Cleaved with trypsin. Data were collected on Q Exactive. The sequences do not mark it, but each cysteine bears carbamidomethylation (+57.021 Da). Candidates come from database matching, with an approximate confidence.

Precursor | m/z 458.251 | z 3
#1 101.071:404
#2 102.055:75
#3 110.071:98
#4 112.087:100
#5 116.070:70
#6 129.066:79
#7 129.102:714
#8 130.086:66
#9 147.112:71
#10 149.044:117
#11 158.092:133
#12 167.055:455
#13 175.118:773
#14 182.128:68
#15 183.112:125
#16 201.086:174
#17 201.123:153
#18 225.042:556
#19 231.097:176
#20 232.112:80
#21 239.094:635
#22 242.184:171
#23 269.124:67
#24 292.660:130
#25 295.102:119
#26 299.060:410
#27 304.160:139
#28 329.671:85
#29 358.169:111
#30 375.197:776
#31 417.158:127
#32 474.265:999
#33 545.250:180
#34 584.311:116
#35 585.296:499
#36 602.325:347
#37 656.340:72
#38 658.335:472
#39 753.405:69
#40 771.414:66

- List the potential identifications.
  {"IKTEADIQVAER": 0.98}

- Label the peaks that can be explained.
  101.07 -> imm(Q), 102.06 -> imm(E), 112.09 -> imm(R-NH3), 158.09 -> y1-NH3, 175.12 -> y1, 201.09 -> internal EA, 231.10 -> internal TE, 242.18 -> b2, 292.66 -> y5-H2O(2+), 304.16 -> y2, 329.67 -> b6(2+), 358.17 -> y3-NH3, 375.20 -> y3, 417.16 -> internal TEAD, 474.27 -> y4, 584.31 -> y5-H2O, 585.30 -> y5-NH3, 602.33 -> y5, 658.34 -> b6, 753.41 -> b7-H2O, 771.41 -> b7

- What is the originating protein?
  Periplasmic heavy metal sensor (NITMOv2_3763, A0A0K2GH25), residues 94 to 105.

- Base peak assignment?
  m/z: 474.265 | Ion: y4 | Description: the last 4 residues (VAER), charge 1+

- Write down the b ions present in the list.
  b2, b6 and b7.

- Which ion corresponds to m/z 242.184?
  It is b2 at m/z 242.184: the first 2 residues (IK), charge 1+.